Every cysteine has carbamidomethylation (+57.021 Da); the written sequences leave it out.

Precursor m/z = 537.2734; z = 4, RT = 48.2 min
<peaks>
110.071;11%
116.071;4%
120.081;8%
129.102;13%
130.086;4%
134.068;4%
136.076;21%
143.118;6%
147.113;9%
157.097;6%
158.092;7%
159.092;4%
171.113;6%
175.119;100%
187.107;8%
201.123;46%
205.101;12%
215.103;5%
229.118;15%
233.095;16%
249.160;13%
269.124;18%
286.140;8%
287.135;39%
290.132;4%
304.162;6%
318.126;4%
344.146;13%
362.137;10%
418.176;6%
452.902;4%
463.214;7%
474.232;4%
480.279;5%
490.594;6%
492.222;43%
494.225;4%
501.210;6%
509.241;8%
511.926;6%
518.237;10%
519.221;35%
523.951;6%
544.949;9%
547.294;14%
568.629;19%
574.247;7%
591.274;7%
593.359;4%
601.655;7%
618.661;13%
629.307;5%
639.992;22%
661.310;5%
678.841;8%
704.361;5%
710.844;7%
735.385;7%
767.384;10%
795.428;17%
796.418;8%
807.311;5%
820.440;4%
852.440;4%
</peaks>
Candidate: DLDVAVLVGSM[Oxidation]PRREGMER, 0.95
Modified residues: oxidation on M11; Molecular formula: C88H152N28O30S2; Calculated mass: 2145.0671 Da; Bonds covered: 10 of 18; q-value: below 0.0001; Source protein: Malate dehydrogenase, cytoplasmic (Mdh1, P14152); Measured neutral mass: 2145.064 Da; Order not shown by the fragments: D1-L2, G9-E15, G16-M17
Labelled peaks:
129.102,VG-CO internal
143.118,VA-CO internal
157.097,VG internal
158.092,y1-NH3
171.113,VA internal
175.119,y1
187.107,DV-CO internal
201.123,a2
215.103,DV internal
229.118,b2
286.140,DVA internal
287.135,y2-NH3
304.162,y2
344.146,b3
418.176,y3-NH3
474.232,y12^3
492.222,y4
511.926,y13^3
544.949,y14^3
568.629,y15^3
601.655,y16^3
629.307,y11-CH4SO^2
639.992,y17^3
661.310,y11^2
678.841,y12-CH4SO^2
710.844,y12^2
735.385,y13-CH4SO^2
767.384,y13^2
820.440,y15-CH4SO^2
852.440,y15^2
Likely interfering peptide: WMYPGDGPLQSNDK [z=3] - y1 147.113, b2 318.126, y4 463.214, y5 591.274, y6 704.361, b7 807.311

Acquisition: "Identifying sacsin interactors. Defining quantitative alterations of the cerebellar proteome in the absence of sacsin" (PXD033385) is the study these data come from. Organisms in this study: Homo sapiens and Mus musculus. The protein sample was treated with trypsin for digestion. Fragmentation type: HCD.